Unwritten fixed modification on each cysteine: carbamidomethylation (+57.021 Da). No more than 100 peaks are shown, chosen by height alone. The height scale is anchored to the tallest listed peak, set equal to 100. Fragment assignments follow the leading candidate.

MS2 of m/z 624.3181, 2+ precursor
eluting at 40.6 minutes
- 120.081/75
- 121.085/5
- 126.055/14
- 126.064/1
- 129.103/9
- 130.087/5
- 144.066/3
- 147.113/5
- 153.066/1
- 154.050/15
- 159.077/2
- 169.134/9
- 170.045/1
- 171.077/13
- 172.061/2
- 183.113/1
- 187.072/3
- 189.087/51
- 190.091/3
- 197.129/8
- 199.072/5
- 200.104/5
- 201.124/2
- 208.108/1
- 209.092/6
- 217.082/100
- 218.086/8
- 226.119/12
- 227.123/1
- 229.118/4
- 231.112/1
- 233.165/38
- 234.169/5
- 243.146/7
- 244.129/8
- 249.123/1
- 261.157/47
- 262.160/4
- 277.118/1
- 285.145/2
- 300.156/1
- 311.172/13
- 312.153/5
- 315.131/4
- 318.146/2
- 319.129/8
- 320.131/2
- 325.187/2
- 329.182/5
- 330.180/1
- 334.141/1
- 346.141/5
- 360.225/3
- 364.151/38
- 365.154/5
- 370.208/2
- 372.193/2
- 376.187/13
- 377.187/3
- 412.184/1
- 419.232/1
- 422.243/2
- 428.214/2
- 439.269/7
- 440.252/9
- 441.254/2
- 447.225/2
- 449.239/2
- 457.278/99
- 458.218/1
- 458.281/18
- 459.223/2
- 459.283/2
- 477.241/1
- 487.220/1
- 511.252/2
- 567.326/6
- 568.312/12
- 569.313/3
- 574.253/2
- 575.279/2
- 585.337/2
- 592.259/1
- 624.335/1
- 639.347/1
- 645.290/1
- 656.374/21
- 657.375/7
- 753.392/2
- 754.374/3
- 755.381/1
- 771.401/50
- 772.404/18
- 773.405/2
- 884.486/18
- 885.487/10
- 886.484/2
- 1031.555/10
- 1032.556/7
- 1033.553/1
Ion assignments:
- 147.113: y1
- 261.157: y2
- 360.225: y3
- 457.278: y4
- 585.337: y5
- 656.374: y6
- 771.401: y7
- 884.486: y8
- 1031.555: y9
- 217.082: b2
- 364.151: b3
- 477.241: b4
- 592.259: b5
- 129.103: y1-H2O
- 130.087: y1-NH3
- 243.146: y2-H2O
- 244.129: y2-NH3
- 439.269: y4-H2O
- 440.252: y4-NH3
- 568.312: y5-NH3
- 639.347: y6-NH3
- 753.392: y7-H2O
- 754.374: y7-NH3
- 199.072: b2-H2O
- 346.141: b3-H2O
- 459.223: b4-H2O
- 574.253: b5-H2O
- 645.290: b6-H2O
- 189.087: a2
- 449.239: a4
- 159.077: internal DA-CO
- 169.134: internal PV-CO
- 187.072: internal DA
- 197.129: internal PV
- 200.104: internal AQ
- 201.124: internal LD-CO
- 226.119: internal QP
- 229.118: internal LD
- 249.123: internal EF-CO
- 277.118: internal EF
- 300.156: internal LDA
- 311.172: internal PVN
- 315.131: internal DAQ
- 325.187: internal QPV
- 376.187: internal FLD
- 412.184: internal DAQP
- 428.214: internal LDAQ
- 447.225: internal FLDA
- 120.081: Imm-F
- 121.085: Imm-F+i
- 190.091: a2+i
- 218.086: b2+i
- 227.123: internal QP+i
- 262.160: y2+i
- 365.154: b3+i
- 377.187: internal FLD+i
- 441.254: y4-NH3+i
- 458.281: y4+i
- 459.283: y4+2i
- 569.313: y5-NH3+i
- 657.375: y6+i
- 755.381: y7-NH3+i
- 772.404: y7+i
- 773.405: y7+2i
- 885.487: y8+i
- 886.484: y8+2i
- 1032.556: y9+i
- 1033.553: y9+2i
Peptide call: SEFLDAQPVNK
Conf.: high
Calculated mass: 1246.6194 Da; Mass error: +1.8 ppm; Explained intensity: 85%; Backbone bonds with an ion: 9 of 10; Protein: Hexokinase-3 (HK3, P52790); Neutral mass: 1246.622 Da; Stretches of unproven order: S1-E2

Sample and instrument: The sample originates from Homo sapiens. Fragmentation technique: HCD.